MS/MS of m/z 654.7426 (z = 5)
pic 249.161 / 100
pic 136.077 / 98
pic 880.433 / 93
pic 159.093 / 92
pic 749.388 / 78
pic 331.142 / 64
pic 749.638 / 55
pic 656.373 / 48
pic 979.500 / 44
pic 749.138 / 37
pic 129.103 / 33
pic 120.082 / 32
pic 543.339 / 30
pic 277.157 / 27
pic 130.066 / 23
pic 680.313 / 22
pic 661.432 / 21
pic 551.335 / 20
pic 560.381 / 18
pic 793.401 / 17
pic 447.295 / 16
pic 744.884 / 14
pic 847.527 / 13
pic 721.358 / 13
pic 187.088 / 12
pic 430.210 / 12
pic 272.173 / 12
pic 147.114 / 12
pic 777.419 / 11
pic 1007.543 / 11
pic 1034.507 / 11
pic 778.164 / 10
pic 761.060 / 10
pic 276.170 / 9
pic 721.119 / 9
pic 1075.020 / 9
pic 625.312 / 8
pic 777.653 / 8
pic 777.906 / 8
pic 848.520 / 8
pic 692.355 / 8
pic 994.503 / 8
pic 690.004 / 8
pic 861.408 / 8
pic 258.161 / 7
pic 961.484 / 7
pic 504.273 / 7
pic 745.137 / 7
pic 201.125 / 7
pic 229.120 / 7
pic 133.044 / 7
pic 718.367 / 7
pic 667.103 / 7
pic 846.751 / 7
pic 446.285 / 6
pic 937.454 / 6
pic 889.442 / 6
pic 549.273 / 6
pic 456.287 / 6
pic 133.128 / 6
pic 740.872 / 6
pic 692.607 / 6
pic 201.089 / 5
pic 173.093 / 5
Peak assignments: 147.114 -> y1 +K; 447.295 -> y4 +TAK; 560.381 -> y5 +L; 661.432 -> y6 +T; 1007.543 -> y8 +C(+57.02)W; 504.273 -> y8^2; 889.442 -> y14^2; 846.751 -> y21^3; 277.157 -> b2 +YI; 129.103 -> y1-H2O; 880.433 -> y14-H2O^2; 994.503 -> y16-NH3^2; 249.161 -> a2; 173.093 -> int. TA; 201.125 -> int. LD-CO; 229.120 -> int. LD; 456.287 -> int. LDKV; 120.082 -> immonium F; 133.044 -> immonium C(cam); 136.077 -> immonium Y; 159.093 -> immonium W
Likeliest peptide: YILDKVEEGAFVKEHFDELC(+57.02)WTLTAKK
Probability: 90%
Mods: carbamidomethylation on C20; Chemical formula: C151H229N35O44S; Calculated monoisotopic mass: 3268.6478 Da; Error: +8.8 ppm; Bonds covered: 8 of 26; Protein: Differentially expressed in FDCP 6 homolog (DEF6, Q9H4E7); Protein's organism: Homo sapiens; Residues the ladder does not order: Y1-I2, L3-V6, E7-K13, E14-L19, C20-W21, T24-K26

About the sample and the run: The sample was taken from Homo sapiens. Conditions of this sample: extract: whole proteome; method: triplex SILAC (light/medium/heavy), basic reversed-phase fractionation, Q Exactive; silac mix: light DMSO, medium lenalidomide 1 uM, heavy lenalidomide 10 uM; fraction: 22. Protease: trypsin. Spectra were acquired by HCD fragmentation.